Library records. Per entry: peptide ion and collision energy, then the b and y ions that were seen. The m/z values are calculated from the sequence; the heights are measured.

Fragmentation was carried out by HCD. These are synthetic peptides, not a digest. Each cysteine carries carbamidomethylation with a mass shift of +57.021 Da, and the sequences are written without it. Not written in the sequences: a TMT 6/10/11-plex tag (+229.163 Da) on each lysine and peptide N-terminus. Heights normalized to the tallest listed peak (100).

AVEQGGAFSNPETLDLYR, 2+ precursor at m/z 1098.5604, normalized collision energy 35
175.119 / 39 y(1)
301.207 / 87 b(1)
338.182 / 10 y(2)
400.276 / 52 b(2)
451.266 / 100 y(3)
529.318 / 59 b(3)
566.293 / 10 y(4)
657.377 / 29 b(4)
679.377 / 7 y(5)
714.398 / 15 b(5)
741.865 / 1 y(13)²⁺
771.420 / 20 b(6)
780.425 / 23 y(6)
842.457 / 39 b(7)
909.468 / 2 y(7)
989.525 / 26 b(8)
1006.520 / 35 y(8)
1076.557 / 20 b(9)
1120.563 / 9 y(9)
1190.600 / 42 b(10)
1207.595 / 14 y(10)
1354.664 / 10 y(11)
1416.696 / 4 b(12)
1425.701 / 5 y(12)
1482.722 / 10 y(13)
1517.743 / 2 b(13)
1539.744 / 23 y(14)
1667.802 / 12 y(15)
1745.854 / 5 b(15)
1796.845 / 13 y(16)
1895.913 / 8 y(17)

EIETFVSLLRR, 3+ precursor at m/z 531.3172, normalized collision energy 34
175.119 / 100 y(1)
222.656 / 5 y(3)²⁺
279.198 / 10 y(4)²⁺
322.714 / 25 y(5)²⁺
331.220 / 12 y(2)
359.213 / 16 b(1)
372.248 / 21 y(6)²⁺
444.304 / 24 y(3)
445.782 / 11 y(7)²⁺
472.297 / 19 b(2)
496.306 / 68 y(8)²⁺
557.388 / 13 y(4)
560.827 / 3 y(9)²⁺
601.339 / 53 b(3)
617.369 / 24 y(10)²⁺
644.420 / 48 y(5)
702.387 / 79 b(4)
709.416 / 95 b(10)²⁺
743.489 / 10 y(6)
849.456 / 61 b(5)
948.524 / 9 b(6)
1035.556 / 5 b(7)

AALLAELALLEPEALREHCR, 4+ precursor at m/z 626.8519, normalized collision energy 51
175.119 / 19 y(1)
201.089 / 13 y(4)³⁺
301.207 / 26 b(1)
335.150 / 6 y(2)
372.244 / 69 b(2)
379.180 / 2 y(5)²⁺
435.722 / 1 y(6)²⁺
471.240 / 7 y(7)²⁺
472.209 / 11 y(3)
485.328 / 100 b(3)
584.288 / 15 y(9)²⁺
598.413 / 78 b(4)
601.251 / 7 y(4)
636.332 / 2 y(16)³⁺
648.809 / 3 y(10)²⁺
669.450 / 48 b(5)
705.351 / 2 y(11)²⁺
798.492 / 45 b(6)
911.576 / 3 b(7)
982.613 / 1 b(8)

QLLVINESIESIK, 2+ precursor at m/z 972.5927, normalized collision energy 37
358.229 / 73 b(1)
376.276 / 61 y(1)
471.313 / 71 b(2)
489.360 / 18 y(2)
576.392 / 41 y(3)
584.397 / 100 b(3)
683.465 / 79 b(4)
705.434 / 24 y(4)
796.549 / 33 b(5)
818.518 / 10 y(5)
905.551 / 22 y(6)
910.592 / 13 b(6)
1034.593 / 11 y(7)
1039.635 / 14 b(7)
1126.667 / 12 b(8)
1148.636 / 28 y(8)
1239.751 / 4 b(9)
1261.720 / 28 y(9)
1360.788 / 19 y(10)
1368.794 / 9 b(10)
1455.826 / 6 b(11)
1473.873 / 11 y(11)
1568.910 / 2 b(12)
1586.957 / 7 y(12)

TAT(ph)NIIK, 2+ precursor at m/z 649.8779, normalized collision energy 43
331.218 / 47 b(1)
376.276 / 100 y(1)
402.255 / 25 b(2)
489.360 / 62 y(2)
602.444 / 13 y(3)
716.487 / 17 y(4)

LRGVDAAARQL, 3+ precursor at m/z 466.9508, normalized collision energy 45
132.102 / 12 y(1)
250.181 / 19 b(2)²⁺
260.160 / 4 y(2)
278.692 / 10 b(3)²⁺
328.226 / 3 b(4)²⁺
343.254 / 15 b(1)
385.740 / 100 b(5)²⁺
416.262 / 5 y(3)
421.258 / 29 b(6)²⁺
456.777 / 48 b(7)²⁺
487.299 / 13 y(4)
492.295 / 22 b(8)²⁺
558.336 / 20 y(5)
629.373 / 31 y(6)
744.400 / 12 y(7)
770.472 / 10 b(5)
841.509 / 6 b(6)
900.490 / 6 y(9)
912.546 / 4 b(7)
983.584 / 3 b(8)

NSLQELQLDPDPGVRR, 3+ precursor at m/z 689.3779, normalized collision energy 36
175.119 / 6 y(1)
292.685 / 100 y(5)²⁺
344.213 / 2 b(1)
398.725 / 18 y(7)²⁺
431.245 / 3 b(2)
487.310 / 1 y(4)
544.329 / 6 b(3)
584.363 / 9 y(5)
672.388 / 6 b(4)
796.442 / 3 y(7)
801.430 / 13 b(5)
914.514 / 7 b(6)
1042.573 / 5 b(7)
1155.657 / 2 b(8)
1270.684 / 12 b(9)
1482.764 / 4 b(11)

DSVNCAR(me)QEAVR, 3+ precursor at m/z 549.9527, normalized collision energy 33
175.119 / 68 y(1)
274.187 / 5 y(2)
345.224 / 21 y(3)
422.243 / 5 y(7)²⁺
432.229 / 10 b(2)
474.267 / 11 y(4)
502.259 / 12 y(8)²⁺
523.766 / 11 b(7)²⁺
559.280 / 3 y(9)²⁺
602.326 / 29 y(5)
608.814 / 6 y(10)²⁺
645.341 / 16 b(4)
652.317 / 100 b(9)²⁺
687.835 / 85 b(10)²⁺
737.370 / 79 b(11)²⁺
805.371 / 8 b(5)
876.408 / 6 b(6)

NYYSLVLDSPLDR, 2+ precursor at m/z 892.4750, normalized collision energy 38
175.119 / 58 y(1)
290.146 / 3 y(2)
344.213 / 36 b(1)
500.283 / 11 y(4)
507.276 / 25 b(2)
587.315 / 100 y(5)
670.340 / 16 b(3)
702.342 / 4 y(6)
757.372 / 21 b(4)
815.426 / 5 y(7)
870.456 / 23 b(5)
914.494 / 5 y(8)
969.524 / 16 b(6)
1027.578 / 3 y(9)
1082.608 / 4 b(7)
1114.610 / 6 y(10)
1197.635 / 13 b(8)
1277.674 / 4 y(11)
1284.667 / 2 b(9)
1440.737 / 3 y(12)
1609.831 / 1 b(12)

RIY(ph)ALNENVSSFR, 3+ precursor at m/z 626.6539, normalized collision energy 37
175.119 / 45 y(1)
193.639 / 20 b(1)²⁺
250.181 / 7 b(2)²⁺
322.187 / 9 y(2)
371.696 / 61 b(3)²⁺
386.271 / 12 b(1)
407.215 / 54 b(4)²⁺
409.219 / 22 y(3)
463.757 / 42 b(5)²⁺
496.251 / 100 y(4)
499.355 / 3 b(2)
520.778 / 99 b(6)²⁺
585.299 / 65 b(7)²⁺
595.320 / 53 y(5)
642.321 / 71 b(8)²⁺
691.855 / 10 b(9)²⁺
709.363 / 61 y(6)
742.385 / 4 b(3)
813.422 / 28 b(4)
838.405 / 29 y(7)
926.506 / 13 b(5)
952.448 / 32 y(8)
1040.549 / 11 b(6)
1065.532 / 5 y(9)
1136.569 / 4 y(10)
1169.592 / 3 b(7)
1283.635 / 6 b(8)